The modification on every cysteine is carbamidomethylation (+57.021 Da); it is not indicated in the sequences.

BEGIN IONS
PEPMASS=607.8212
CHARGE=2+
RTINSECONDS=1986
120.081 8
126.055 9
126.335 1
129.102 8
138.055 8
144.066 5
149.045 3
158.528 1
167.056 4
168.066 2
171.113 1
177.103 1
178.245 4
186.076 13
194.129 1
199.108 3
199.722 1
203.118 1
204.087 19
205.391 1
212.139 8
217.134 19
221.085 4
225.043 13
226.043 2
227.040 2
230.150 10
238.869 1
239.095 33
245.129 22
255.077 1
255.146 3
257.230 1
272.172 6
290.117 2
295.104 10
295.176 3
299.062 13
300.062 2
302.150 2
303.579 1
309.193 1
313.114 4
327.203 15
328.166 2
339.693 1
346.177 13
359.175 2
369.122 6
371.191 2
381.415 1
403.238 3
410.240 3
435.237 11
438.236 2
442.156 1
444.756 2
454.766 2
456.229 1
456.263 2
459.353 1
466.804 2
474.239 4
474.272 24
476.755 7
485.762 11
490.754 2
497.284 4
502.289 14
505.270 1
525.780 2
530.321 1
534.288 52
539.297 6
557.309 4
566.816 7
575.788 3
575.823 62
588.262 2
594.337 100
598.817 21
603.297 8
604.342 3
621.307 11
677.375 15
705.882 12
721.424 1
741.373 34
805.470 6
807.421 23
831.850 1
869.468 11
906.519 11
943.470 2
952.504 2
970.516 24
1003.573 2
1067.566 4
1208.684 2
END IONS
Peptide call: FPTKM[+15.9949]PPQPR
Probability: 99%
Alternative assignments: n/a
Modifications: oxidation on M5
Error: +0.1 ppm
Backbone bonds with an ion: 7 of 9
From protein: Matrix metalloproteinase-14 (MMP14, P50281)
Taxon: Homo sapiens
Termini: one end was not made by the enzyme
Stretches of unproven order: P7-Q8, P9-R10
Ions assigned: 594.337 y5; 575.823 precursor-CH4SO 2+; 534.288 y9 2+; 741.373 y6; 970.516 y8; 474.272 b4; 245.129 b2; 598.817 precursor-H2O 2+; 217.134 a2; 677.375 y6-CH4SO; 327.203 internal PTK; 502.289 y9-CH4SO 2+; 346.177 b3; 621.307 b5; 906.519 y8-CH4SO; 869.468 y7; 485.762 y8 2+; 435.237 y7 2+; 230.150 internal TK; 603.297 b5-H2O; 120.081 F immonium; 212.139 internal TK-H2O; 476.755 y8-H2O 2+; 272.172 y2; 805.470 y7-CH4SO; 557.309 b5-CH4SO; 497.284 y4; 1067.566 y9; 474.239 internal PTKM[+15.9949]; 403.238 y7-CH4SO 2+; 199.108 internal PT; 255.146 y2-NH3; 371.191 y6 2+; 952.504 y8-H2O; 302.150 b5-H2O 2+; 1003.573 y9-CH4SO; 328.166 b3-H2O; 943.470 b8; 456.263 b4-H2O; 171.113 internal PT-CO; 309.193 internal PTK-H2O

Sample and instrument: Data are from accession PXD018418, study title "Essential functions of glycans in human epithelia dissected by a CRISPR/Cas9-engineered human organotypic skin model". The sample was taken from Homo sapiens. Experimental condition: run type: fraction series; strain: N/TERT-1 keratinocytes; material: cells; medium: Keratinocyte Serum-free Medium; extract: Jacalin LWAC O-GalNAc glycopeptide enrichment after neuraminidase; fraction: high pH fraction 3. Protease used: trypsin. MS/MS acquired on Orbitrap Fusion Lumos.